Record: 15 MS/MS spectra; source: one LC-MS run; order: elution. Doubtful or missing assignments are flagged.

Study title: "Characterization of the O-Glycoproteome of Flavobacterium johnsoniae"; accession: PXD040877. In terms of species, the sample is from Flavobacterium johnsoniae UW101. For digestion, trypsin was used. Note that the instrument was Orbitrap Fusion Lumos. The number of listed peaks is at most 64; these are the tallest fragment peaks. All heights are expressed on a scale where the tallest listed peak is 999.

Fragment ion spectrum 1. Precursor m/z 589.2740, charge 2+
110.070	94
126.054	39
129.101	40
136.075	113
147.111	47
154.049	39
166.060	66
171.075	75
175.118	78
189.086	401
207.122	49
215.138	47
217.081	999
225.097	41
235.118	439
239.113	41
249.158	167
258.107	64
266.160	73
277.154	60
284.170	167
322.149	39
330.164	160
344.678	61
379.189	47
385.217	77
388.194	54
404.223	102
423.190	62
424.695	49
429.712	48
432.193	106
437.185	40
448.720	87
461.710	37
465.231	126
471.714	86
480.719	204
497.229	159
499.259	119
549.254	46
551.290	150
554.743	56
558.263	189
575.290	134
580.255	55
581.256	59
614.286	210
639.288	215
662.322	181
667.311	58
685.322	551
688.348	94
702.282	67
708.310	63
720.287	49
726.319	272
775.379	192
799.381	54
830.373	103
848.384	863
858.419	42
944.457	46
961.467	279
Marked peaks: 110.070: immonium H, 129.101: y1-H2O, 136.075: immonium Y, 147.111: y1, 189.086: a2, 217.081: b2, 239.113: int. TH, 249.158: int. IY-CO, 266.160: y2-H2O, 277.154: int. IY, 284.170: y2, 330.164: b3, 385.217: y3, 424.695: y7++, 499.259: y4, 614.286: y5, 667.311: y6-H2O, 685.322: y6, 830.373: y7-H2O, 848.384: y7, 961.467: y8
Peptide matches:
- SEIYAN[Deamidated]NTHK, probability 0.95
PTMs: deamidation on N6; Chemical formula: C50H76N14O19; Share of listed intensity explained: 53%; Bond coverage: 8 of 9; Protein's organism: Flavobacterium johnsoniae; Stretches of unproven order: S1-E2

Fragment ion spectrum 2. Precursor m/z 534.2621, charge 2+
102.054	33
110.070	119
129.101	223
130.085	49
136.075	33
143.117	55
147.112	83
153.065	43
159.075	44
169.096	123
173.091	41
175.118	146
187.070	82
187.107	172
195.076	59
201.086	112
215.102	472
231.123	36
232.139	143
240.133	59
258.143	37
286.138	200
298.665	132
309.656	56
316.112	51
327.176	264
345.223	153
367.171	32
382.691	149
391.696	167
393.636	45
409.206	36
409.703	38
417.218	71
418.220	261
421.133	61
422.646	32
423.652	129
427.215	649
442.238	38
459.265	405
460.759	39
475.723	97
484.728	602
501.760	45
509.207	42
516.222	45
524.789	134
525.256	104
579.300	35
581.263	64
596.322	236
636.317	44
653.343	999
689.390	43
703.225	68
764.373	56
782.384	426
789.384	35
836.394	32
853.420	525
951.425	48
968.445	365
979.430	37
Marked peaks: 102.054: immonium E, 110.070: immonium H, 159.075: int. DA-CO, 173.091: int. AE-CO, 175.118: y1, 187.070: int. DA, 187.107: a2, 201.086: int. AE, 215.102: b2, 232.139: y2, 258.143: a3, 286.138: b3, 298.665: y5++, 316.112: int. DAE, 327.176: y6++, 345.223: y3, 382.691: y7-H2O++, 391.696: y7++, 427.215: y8++, 442.238: y4-NH3, 459.265: y4, 475.723: y9-H2O++, 484.728: y9++, 525.256: precursor-H2O++, 579.300: y5-NH3, 596.322: y5, 636.317: y6-NH3, 653.343: y6, 764.373: y7-H2O, 782.384: y7, 853.420: y8, 951.425: y9-NH3, 968.445: y9
Peptide matches:
- VDAEGHNLGR, probability 0.99
PTMs: none; Chemical formula: C43H70N16O16; Share of listed intensity explained: 77%; Bond coverage: 9 of 9; Protein's organism: Flavobacterium johnsoniae; Stretches of unproven order: none

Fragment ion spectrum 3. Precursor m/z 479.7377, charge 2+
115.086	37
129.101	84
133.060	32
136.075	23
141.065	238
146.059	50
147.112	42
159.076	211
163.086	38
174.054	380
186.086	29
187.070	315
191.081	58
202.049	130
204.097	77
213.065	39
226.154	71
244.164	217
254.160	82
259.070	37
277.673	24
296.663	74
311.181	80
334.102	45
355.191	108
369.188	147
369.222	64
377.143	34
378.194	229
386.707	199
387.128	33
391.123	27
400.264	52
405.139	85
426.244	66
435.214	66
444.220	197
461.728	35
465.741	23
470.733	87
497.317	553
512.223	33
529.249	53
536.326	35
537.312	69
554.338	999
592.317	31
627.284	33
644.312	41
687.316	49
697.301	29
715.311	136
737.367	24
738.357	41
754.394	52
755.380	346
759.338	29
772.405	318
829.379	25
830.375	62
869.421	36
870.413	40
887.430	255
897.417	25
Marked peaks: 129.101: y1-H2O, 147.112: y1, 159.076: a2, 187.070: b2, 226.154: y2-H2O, 244.164: y2, 254.160: int. PR, 277.673: y5++, 311.181: int. GPR, 334.102: int. DW[Dioxidation], 377.143: a3, 378.194: y6-NH3++, 386.707: y6++, 387.128: b3-H2O, 391.123: int. DW[Dioxidation]G, 400.264: y3, 405.139: b3, 435.214: y7-H2O++, 444.220: y7++, 470.733: precursor-H2O++, 497.317: y4, 529.249: int. W[Dioxidation]GPR, 537.312: y5-NH3, 554.338: y5, 687.316: a6, 697.301: b6-H2O, 715.311: b6, 755.380: y6-NH3, 772.405: y6, 869.421: y7-H2O, 870.413: y7-NH3, 887.430: y7
Peptide matches:
- ADW[Dioxidation]GPRPK, probability 0.90
PTMs: dioxidation on W3; Chemical formula: C42H63N13O13; Share of listed intensity explained: 71%; Bond coverage: 7 of 7; Protein's organism: Flavobacterium johnsoniae; Stretches of unproven order: none

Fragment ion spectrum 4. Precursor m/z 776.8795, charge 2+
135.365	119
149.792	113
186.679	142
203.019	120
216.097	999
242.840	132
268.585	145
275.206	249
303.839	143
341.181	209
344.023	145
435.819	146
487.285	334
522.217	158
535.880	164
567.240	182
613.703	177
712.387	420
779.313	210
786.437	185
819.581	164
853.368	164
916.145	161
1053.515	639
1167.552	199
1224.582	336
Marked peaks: 216.097: b2, 275.206: y2, 341.181: int. PN[Deamidated]K, 487.285: y4, 567.240: int. PEGPDA, 1053.515: y10, 1167.552: y11, 1224.582: y12
Peptide matches:
- SQIGNPEGPDAPN[Deamidated]KK, probability 0.90
PTMs: deamidation on N13; Chemical formula: C65H105N19O25; Share of listed intensity explained: 51%; Bond coverage: 6 of 14; Protein's organism: Flavobacterium johnsoniae; Stretches of unproven order: S1-Q2, P6-A11, P12-N13

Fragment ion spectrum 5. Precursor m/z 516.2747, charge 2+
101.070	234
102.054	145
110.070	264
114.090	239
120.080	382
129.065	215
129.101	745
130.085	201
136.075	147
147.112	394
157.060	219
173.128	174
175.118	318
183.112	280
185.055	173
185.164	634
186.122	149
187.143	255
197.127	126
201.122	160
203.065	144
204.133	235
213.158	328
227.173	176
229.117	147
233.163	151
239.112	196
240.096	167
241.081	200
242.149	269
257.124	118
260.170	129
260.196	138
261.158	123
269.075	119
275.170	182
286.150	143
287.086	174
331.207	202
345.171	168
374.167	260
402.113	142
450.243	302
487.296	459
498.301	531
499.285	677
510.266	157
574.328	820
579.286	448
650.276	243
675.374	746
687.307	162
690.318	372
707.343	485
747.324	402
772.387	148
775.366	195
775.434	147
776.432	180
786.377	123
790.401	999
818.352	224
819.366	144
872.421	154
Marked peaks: 101.070: a2, 129.065: b2, 186.122: y1-NH3, 242.149: b3, 260.170: y2, 331.207: y3, 487.296: y5, 574.328: y6, 675.374: y7, 772.387: b9, 790.401: y8
Peptide matches:
- GALDTSGVAGR[Dimethyl], probability 0.75

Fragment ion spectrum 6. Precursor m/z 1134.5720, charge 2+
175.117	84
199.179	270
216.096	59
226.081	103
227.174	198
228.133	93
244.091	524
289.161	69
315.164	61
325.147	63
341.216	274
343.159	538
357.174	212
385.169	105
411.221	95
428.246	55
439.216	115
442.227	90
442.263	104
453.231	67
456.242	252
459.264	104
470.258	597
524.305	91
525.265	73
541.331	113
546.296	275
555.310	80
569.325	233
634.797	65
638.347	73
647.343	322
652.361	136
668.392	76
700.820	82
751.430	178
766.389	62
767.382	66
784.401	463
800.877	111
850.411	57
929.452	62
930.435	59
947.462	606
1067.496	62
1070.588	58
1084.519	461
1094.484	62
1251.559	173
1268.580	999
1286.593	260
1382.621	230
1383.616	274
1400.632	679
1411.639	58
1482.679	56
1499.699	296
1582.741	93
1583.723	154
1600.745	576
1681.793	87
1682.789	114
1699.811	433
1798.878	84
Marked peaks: 175.117: y1, 199.179: a2, 216.096: int. NE-CO, 226.081: int. NE-H2O, 227.174: b2, 228.133: int. IN, 244.091: int. NE, 289.161: y2, 315.164: int. TVN, 325.147: int. NEV-H2O, 341.216: b3, 343.159: int. NEV, 357.174: int. INE, 442.227: int. NEVV, 442.263: a4, 453.231: b4-NH3, 456.242: int. INEV, 459.264: y4, 470.258: b4, 541.331: a5, 546.296: y5, 569.325: b5, 634.797: y10-H2O++, 647.343: y6, 668.392: b6, 700.820: y11++, 751.430: b7-H2O, 766.389: y7-H2O, 767.382: y7-NH3, 784.401: y7, 800.877: y13++, 850.411: y14++, 929.452: y8-H2O, 930.435: y8-NH3, 947.462: y8, 1067.496: y9-NH3, 1084.519: y9, 1268.580: y10-H2O, 1286.593: y10, 1382.621: y11-H2O, 1383.616: y11-NH3, 1400.632: y11, 1482.679: y12-NH3, 1499.699: y12, 1582.741: y13-H2O, 1583.723: y13-NH3, 1600.745: y13, 1681.793: y14-H2O, 1682.789: y14-NH3, 1699.811: y14, 1798.878: y15
Peptide matches:
- IINEVVTVNW[Oxidation]HYHTSGLNR, probability 0.90
PTMs: oxidation on W10; Chemical formula: C101H154N30O30; Share of listed intensity explained: 91%; Bond coverage: 16 of 18; Protein's organism: Flavobacterium johnsoniae; Stretches of unproven order: G16-L17

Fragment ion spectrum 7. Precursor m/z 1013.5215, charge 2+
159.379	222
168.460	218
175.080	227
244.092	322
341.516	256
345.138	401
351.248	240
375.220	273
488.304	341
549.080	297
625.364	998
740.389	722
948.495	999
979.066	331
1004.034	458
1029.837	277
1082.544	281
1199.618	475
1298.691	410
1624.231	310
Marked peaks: 244.092: int. NE, 345.138: int. NET, 375.220: y3, 488.304: y4, 625.364: y5, 740.389: y6, 1082.544: b11-H2O, 1199.618: y11, 1298.691: y12
Peptide matches:
- GVNETNIVVSSSVN[Deamidated]HLVEK, probability 0.90
PTMs: deamidation on N14; Chemical formula: C86H144N24O32; Share of listed intensity explained: 52%; Bond coverage: 6 of 18; Protein's organism: Flavobacterium johnsoniae; Stretches of unproven order: G1-I7, V9-V13, V17-K19

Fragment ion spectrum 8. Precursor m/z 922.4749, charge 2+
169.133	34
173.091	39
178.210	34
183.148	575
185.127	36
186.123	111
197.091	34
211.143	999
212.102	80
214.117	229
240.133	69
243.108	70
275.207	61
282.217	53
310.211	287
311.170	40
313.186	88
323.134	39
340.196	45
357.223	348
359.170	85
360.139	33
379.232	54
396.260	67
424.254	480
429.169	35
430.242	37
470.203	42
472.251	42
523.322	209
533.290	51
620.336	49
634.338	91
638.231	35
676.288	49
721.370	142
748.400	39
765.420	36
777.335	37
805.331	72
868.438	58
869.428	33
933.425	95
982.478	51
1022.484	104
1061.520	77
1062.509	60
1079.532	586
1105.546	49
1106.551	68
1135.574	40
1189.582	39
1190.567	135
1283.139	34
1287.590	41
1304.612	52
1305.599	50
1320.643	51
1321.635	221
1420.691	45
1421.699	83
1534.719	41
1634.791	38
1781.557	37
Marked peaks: 183.148: a2, 186.123: int. VN-CO, 211.143: b2, 212.102: int. PN, 214.117: int. VN, 243.108: int. NQ, 275.207: y2, 282.217: a3, 310.211: b3, 313.186: int. VNV, 359.170: int. PNF, 360.139: int. TEE, 396.260: a4, 424.254: b4, 523.322: b5, 533.290: y4, 620.336: b6-NH3, 634.338: y5, 676.288: int. PNFSTE, 721.370: y6, 748.400: b7-NH3, 765.420: b7, 868.438: y7, 982.478: y8, 1061.520: y9-H2O, 1062.509: y9-NH3, 1079.532: y9, 1106.551: b10-NH3, 1189.582: y10-H2O, 1190.567: y10-NH3, 1304.612: y11-NH3, 1321.635: y11, 1420.691: y12
Peptide matches:
- [Delta:H(2)C(2)]-LAVNVNQPNFSTEEKK, probability 0.90
PTMs: an acetaldehyde adduct on the N-terminus; Share of listed intensity explained: 75%; Bond coverage: 11 of 15; Protein's organism: Flavobacterium johnsoniae; Stretches of unproven order: L1-A2, N6-Q7

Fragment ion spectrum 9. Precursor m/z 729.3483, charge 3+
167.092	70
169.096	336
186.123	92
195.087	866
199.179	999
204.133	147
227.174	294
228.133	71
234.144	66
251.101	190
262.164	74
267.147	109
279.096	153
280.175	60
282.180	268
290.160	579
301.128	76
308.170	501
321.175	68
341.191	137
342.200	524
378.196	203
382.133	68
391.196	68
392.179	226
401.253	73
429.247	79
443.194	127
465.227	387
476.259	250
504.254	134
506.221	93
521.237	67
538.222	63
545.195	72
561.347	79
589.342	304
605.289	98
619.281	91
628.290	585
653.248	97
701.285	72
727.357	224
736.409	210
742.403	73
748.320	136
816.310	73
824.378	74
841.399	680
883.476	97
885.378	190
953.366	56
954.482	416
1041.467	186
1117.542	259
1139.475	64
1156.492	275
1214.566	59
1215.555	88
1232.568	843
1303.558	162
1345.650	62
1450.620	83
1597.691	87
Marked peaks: 167.092: a2, 186.123: y2-H2O, 195.087: b2, 204.133: y2, 280.175: a3, 282.180: int. IPA, 290.160: b3-H2O, 308.170: b3, 341.191: y3, 382.133: int. HED, 429.247: int. PAIF, 443.194: y7++, 476.259: b5, 504.254: y4, 521.237: y9++, 545.195: int. HEDY, 561.347: a6, 589.342: b6, 619.281: y5, 736.409: b7, 748.320: y6, 883.476: b8, 885.378: y7, 1041.467: y9, 1139.475: y10-NH3, 1156.492: y10, 1303.558: y11, 1450.620: y12, 1597.691: y13
Peptide matches:
- HGIPAIFFFN[Deamidated]GVHEDYHGK, probability 0.99
PTMs: deamidation on N10; Chemical formula: C104H140N26O27; Share of listed intensity explained: 41%; Bond coverage: 14 of 18; Protein's organism: Flavobacterium johnsoniae; Stretches of unproven order: H1-G2, P4-A5, G11-V12, G18-K19

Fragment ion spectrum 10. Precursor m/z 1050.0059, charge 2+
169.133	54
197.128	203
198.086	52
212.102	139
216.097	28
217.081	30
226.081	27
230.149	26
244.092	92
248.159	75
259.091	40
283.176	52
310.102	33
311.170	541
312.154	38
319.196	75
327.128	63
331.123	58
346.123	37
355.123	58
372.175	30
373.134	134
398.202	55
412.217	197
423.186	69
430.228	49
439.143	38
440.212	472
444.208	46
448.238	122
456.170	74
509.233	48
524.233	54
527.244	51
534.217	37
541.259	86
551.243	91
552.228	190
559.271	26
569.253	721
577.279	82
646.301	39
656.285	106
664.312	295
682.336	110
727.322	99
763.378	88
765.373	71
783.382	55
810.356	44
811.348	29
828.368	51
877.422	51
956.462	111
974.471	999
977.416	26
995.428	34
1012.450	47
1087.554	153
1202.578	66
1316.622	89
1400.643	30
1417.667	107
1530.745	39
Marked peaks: 169.133: a2, 197.128: b2, 198.086: int. TN-H2O, 212.102: int. PN, 216.097: int. TN, 217.081: int. SE, 226.081: int. NE-H2O, 230.149: y2-H2O, 244.092: int. NE, 248.159: y2, 259.091: int. EE, 283.176: a3, 311.170: b3, 319.196: y3, 331.123: int. TND, 346.123: int. SEE, 355.123: int. NEE-H2O, 372.175: int. EEL, 373.134: int. NEE, 398.202: int. PNVS, 412.217: a4, 423.186: b4-NH3, 430.228: y4-H2O, 440.212: b4, 444.208: int. LTND, 448.238: y4, 527.244: int. PNVSE, 541.259: a5, 551.243: b5-H2O, 552.228: b5-NH3, 559.271: y5-H2O, 569.253: b5, 577.279: y5, 646.301: y6-H2O, 656.285: int. PNVSEE, 664.312: y6, 682.336: b6, 763.378: y7, 765.373: b7-H2O, 783.382: b7, 877.422: y8, 956.462: y9-H2O, 974.471: y9, 995.428: b9-NH3, 1012.450: b9, 1087.554: y10, 1202.578: y11, 1316.622: y12, 1400.643: y13-NH3, 1417.667: y13, 1530.745: y14
Peptide matches:
- [Delta:H(2)C(2)]-LGNEELTNDIPNVSEEATK, probability 0.85
PTMs: an acetaldehyde adduct on the N-terminus; Share of listed intensity explained: 91%; Bond coverage: 16 of 18; Protein's organism: Flavobacterium johnsoniae; Stretches of unproven order: L1-G2, T18-K19

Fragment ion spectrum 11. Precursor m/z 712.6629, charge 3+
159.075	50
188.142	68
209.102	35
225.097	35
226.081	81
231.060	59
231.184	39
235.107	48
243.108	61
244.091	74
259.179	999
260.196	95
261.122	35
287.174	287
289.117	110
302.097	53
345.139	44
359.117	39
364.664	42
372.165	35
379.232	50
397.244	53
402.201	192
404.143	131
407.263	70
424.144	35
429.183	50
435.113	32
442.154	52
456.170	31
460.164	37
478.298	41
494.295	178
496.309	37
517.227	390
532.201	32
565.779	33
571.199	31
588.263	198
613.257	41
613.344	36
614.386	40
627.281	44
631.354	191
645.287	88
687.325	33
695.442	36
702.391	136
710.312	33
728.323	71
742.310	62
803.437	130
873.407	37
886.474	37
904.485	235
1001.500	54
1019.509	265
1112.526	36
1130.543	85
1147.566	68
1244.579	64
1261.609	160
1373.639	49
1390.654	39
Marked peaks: 159.075: int. GT, 209.102: int. AH, 225.097: int. HS, 226.081: int. EN-H2O, 231.060: int. DD, 235.107: int. SF, 243.108: int. NQ, 244.091: int. EN, 259.179: a2, 260.196: y2, 287.174: b2, 302.097: int. DDA, 345.139: int. TEN, 359.117: int. DDAG, 372.165: int. HSF, 402.201: b3, 407.263: y3, 494.295: y4, 517.227: b4, 565.779: y10-NH3++, 588.263: b5, 613.344: y5-H2O, 627.281: b6-H2O, 631.354: y5, 645.287: b6, 702.391: y6, 728.323: b7-H2O, 803.437: y7, 886.474: y8-H2O, 904.485: y8, 1001.500: y9-H2O, 1019.509: y9, 1130.543: y10-NH3, 1147.566: y10, 1244.579: y11-NH3, 1261.609: y11, 1373.639: y12-NH3, 1390.654: y12
Peptide matches:
- [Delta:H(2)C(2)]-IFDDAGTENQDTTAHSFLK, probability 0.90
PTMs: an acetaldehyde adduct on the N-terminus; Share of listed intensity explained: 80%; Bond coverage: 16 of 18; Protein's organism: Flavobacterium johnsoniae; Stretches of unproven order: I1-F2, L18-K19

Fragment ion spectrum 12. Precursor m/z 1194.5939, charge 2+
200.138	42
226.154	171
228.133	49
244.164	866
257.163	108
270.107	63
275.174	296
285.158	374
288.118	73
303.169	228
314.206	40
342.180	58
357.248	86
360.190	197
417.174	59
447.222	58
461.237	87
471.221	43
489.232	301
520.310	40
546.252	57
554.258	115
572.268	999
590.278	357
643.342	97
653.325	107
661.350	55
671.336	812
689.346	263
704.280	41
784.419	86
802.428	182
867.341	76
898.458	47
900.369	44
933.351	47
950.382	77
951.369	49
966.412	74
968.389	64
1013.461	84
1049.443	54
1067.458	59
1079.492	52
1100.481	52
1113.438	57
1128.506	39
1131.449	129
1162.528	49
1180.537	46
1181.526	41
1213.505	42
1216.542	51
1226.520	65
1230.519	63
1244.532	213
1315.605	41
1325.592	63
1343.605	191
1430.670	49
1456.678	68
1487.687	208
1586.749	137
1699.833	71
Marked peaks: 226.154: y2-H2O, 244.164: y2, 270.107: int. GET-H2O, 275.174: a2, 285.158: b2-H2O, 288.118: int. GET, 303.169: b2, 314.206: int. TVI, 342.180: b3-H2O, 357.248: y3, 360.190: b3, 461.237: a4, 471.221: b4-H2O, 489.232: b4, 520.310: y4, 572.268: b5-H2O, 590.278: b5, 661.350: a6, 671.336: b6-H2O, 689.346: b6, 784.419: y6, 802.428: b7, 898.458: y7, 1128.506: y9, 1430.670: y12, 1487.687: y13, 1586.749: y14, 1699.833: y15
Peptide matches:
- [Acetyl]-LFGETVIVGSSKDDNYTYIPK, probability 0.90
PTMs: acetylation on the N-terminus; Chemical formula: C109H166N24O36; Share of listed intensity explained: 71%; Bond coverage: 14 of 20; Protein's organism: Flavobacterium johnsoniae; Stretches of unproven order: L1-F2, S10-K12, Y16-T17, P20-K21

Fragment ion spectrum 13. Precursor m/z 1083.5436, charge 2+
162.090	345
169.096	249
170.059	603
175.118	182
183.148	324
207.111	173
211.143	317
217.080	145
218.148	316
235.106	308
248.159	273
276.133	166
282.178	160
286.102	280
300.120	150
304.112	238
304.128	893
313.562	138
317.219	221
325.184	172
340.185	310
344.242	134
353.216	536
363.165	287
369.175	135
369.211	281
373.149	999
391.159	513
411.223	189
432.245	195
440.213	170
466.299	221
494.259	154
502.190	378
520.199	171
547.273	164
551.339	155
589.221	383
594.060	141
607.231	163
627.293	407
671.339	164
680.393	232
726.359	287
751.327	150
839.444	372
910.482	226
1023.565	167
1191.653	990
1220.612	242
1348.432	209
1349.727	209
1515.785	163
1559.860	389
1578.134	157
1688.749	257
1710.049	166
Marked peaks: 169.096: int. PA, 183.148: int. PL-CO, 211.143: int. PL, 217.080: int. SE, 248.159: y2, 276.133: a3, 282.178: int. PAL, 286.102: int. SES-H2O, 304.112: int. SES, 304.128: b3, 353.216: int. PALA, 363.165: a4, 369.211: int. PLGT, 373.149: b4-H2O, 391.159: b4, 411.223: y3, 466.299: int. PALAL, 494.259: y4-H2O, 502.190: b5-H2O, 520.199: b5, 589.221: b6-H2O, 607.231: b6, 627.293: y5, 726.359: y6, 839.444: y7, 910.482: y8, 1023.565: y9, 1191.653: y11, 1349.727: y13, 1559.860: y15
Peptide matches:
- [Delta:H(2)C(2)]-GGYSESPLGTPALALVDTYTK, probability 0.90
PTMs: an acetaldehyde adduct on the N-terminus; Share of listed intensity explained: 64%; Bond coverage: 13 of 20; Protein's organism: Flavobacterium johnsoniae; Stretches of unproven order: G1-Y3, P7-L8, G9-T10, P11-A12, D17-T18, T20-K21

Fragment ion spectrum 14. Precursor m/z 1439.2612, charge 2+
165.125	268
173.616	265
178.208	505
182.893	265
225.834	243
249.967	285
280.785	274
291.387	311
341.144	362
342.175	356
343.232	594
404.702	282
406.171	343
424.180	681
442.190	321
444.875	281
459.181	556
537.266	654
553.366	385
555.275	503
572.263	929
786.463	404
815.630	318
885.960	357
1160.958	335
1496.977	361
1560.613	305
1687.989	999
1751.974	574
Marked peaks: 341.144: int. PN[Deamidated]GA, 342.175: int. NNL, 343.232: y3, 442.190: int. PN[Deamidated]GAT, 459.181: b4, 553.366: y5, 555.275: int. PN[Deamidated]GATI, 572.263: b5, 1687.989: y16-CH4SO, 1751.974: y16
Peptide matches:
- TENNLPN[Deamidated]GATIPTIIIM[Oxidation]LENASPLPVK, probability 0.55

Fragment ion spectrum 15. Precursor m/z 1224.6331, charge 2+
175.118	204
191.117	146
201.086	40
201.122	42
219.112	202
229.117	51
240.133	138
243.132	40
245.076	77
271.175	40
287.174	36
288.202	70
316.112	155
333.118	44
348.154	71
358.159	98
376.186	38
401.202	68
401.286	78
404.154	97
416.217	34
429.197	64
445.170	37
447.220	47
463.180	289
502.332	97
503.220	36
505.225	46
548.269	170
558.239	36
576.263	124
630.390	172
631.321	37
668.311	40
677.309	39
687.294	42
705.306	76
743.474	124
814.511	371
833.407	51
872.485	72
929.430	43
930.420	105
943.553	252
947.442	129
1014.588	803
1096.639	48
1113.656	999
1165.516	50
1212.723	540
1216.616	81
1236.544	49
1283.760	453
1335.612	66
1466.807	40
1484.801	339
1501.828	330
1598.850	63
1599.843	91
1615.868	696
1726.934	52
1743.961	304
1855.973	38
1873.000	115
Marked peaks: 175.118: y1, 191.117: a2, 201.086: int. AE, 201.122: int. DL-CO, 219.112: b2, 229.117: int. DL, 243.132: int. LE, 245.076: int. ED, 271.175: y2-NH3, 288.202: y2, 316.112: int. AED, 333.118: int. NW[Dioxidation], 348.154: b3, 358.159: int. EDL, 401.286: y3, 404.154: int. NW[Dioxidation]A, 429.197: int. AEDL, 445.170: b4-H2O, 463.180: b4, 502.332: y4, 503.220: int. NW[Dioxidation]AV, 548.269: a5, 576.263: b5, 630.390: y5, 668.311: b11++, 677.309: a6, 687.294: b6-H2O, 705.306: b6, 743.474: y6, 814.511: y7, 833.407: b7, 872.485: y15++, 929.430: b8-H2O, 930.420: b8-NH3, 943.553: y8, 947.442: b8, 1014.588: y9, 1096.639: y10-NH3, 1113.656: y10, 1165.516: b9, 1212.723: y11, 1236.544: b10, 1283.760: y12, 1335.612: b11, 1484.801: y13-NH3, 1501.828: y13, 1598.850: y14-NH3, 1599.843: y14-NH3 isotope, 1615.868: y14, 1726.934: y15-NH3, 1743.961: y15, 1855.973: y16-NH3, 1873.000: y16
Peptide matches:
- FAEDLEKNW[Dioxidation]AVVAEAIQTILR, probability 0.90
PTMs: dioxidation on W9; Chemical formula: C110H174N28O35; Share of listed intensity explained: 94%; Bond coverage: 19 of 20; Protein's organism: Flavobacterium johnsoniae; Stretches of unproven order: F1-A2